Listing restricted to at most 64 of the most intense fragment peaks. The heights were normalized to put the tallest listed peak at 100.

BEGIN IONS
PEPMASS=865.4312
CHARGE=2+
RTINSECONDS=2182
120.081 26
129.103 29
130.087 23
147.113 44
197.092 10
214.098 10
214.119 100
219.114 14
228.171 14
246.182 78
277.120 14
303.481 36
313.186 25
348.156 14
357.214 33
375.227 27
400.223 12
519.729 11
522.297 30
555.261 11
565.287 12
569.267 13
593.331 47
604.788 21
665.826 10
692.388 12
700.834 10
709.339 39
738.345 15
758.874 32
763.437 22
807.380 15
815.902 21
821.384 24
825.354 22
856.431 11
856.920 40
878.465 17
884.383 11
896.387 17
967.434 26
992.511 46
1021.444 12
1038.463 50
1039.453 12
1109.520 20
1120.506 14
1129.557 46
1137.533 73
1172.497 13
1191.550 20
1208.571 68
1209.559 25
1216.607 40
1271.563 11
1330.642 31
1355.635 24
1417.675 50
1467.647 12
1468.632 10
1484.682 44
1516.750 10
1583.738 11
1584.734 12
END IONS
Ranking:
  VNVSNSHNDAVAFEVK, almost certain
Mods: none
Monoisotopic mass: 1728.8431 Da
Intensity explained: 86%
Cleavages seen: 15 of 15
Protein match: LD45244p (Tbcb, Q7K1S6)
Protein's organism: Drosophila melanogaster
Order taken from the database: none
Marked peaks:
120.081,immonium F
129.103,y1-H2O
130.087,y1-NH3
147.113,y1
197.092,b2-NH3
214.119,b2
219.114,int AF
228.171,y2-H2O
246.182,y2
277.120,int FE
313.186,b3
348.156,int AFE
357.214,y3-H2O
375.227,y3
400.223,b4
519.729,b10++
522.297,y4
565.287,y10++
569.267,b11++
593.331,y5
604.788,b12++
665.826,y12++
700.834,y13-NH3++
709.339,y13++
738.345,b7
758.874,y14++
763.437,y7
807.380,y15-NH3++
815.902,y15++
856.431,precursor-H2O++
856.920,precursor-NH3++
878.465,y8
967.434,b9
992.511,y9
1021.444,b10-NH3
1038.463,b10
1120.506,b11-NH3
1129.557,y10
1137.533,b11
1191.550,b12-NH3
1208.571,b12
1216.607,y11
1330.642,y12
1355.635,b13
1417.675,y13
1467.647,b14-NH3
1484.682,b14
1516.750,y14
1583.738,b15
1584.734,b15 13C

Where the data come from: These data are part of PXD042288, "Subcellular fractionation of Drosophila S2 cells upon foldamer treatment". Organism: Drosophila melanogaster. Cells were separated with a subcellular protein fractionation kit with an adapted MNase step, then digested by iST with SP3. Peptides were run on nanoLC C18 with a 50-min gradient and DDA on a Q Exactive HF or Orbitrap Exploris 480. The sample: material: cultured cells; medium: Schneider's Drosophila medium; time: 48 h. The proteins were cleaved with trypsin. Which instrument and fragmentation? Q Exactive HF and HCD.